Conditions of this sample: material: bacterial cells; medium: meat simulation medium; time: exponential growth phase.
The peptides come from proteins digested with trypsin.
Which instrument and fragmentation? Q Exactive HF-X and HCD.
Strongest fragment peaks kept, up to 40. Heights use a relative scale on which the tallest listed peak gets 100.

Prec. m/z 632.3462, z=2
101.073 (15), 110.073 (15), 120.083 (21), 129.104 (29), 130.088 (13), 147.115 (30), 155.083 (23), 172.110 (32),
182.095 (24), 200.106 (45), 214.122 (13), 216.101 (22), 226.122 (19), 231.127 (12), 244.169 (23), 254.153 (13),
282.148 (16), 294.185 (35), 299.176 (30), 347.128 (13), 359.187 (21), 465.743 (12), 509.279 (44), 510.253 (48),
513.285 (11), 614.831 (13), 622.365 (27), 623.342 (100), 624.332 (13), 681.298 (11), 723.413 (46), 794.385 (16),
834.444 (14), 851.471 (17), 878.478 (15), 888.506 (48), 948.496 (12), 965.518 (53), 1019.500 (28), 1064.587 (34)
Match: QAVNQTLSQFK
Certainty: 99%
Modified residues: none
Calculated monoisotopic mass: 1262.6619 Da
Mass error: +12.6 ppm
Share of listed intensity explained: 65%
Backbone bonds with an ion: 8 of 10
Observed mass: 1262.678 Da
Order taken from the database: Q1-A2, S8-Q9
Ions assigned:
ion	m/z
y1	147.115
y2	294.185
y4	509.279
y5	622.365
y6	723.413
y7	851.471
y8	965.518
y9	1064.587
b2	200.106
b3	299.176
y1-H2O	129.104
y1-NH3	130.088
y7-NH3	834.444
y8-NH3	948.496
b2-H2O	182.095
b3-NH3	282.148
a1	101.073
a2	172.110
precursor-H2O++	623.342
int(VN)	214.122
int(SQ)	216.101
imm F	120.083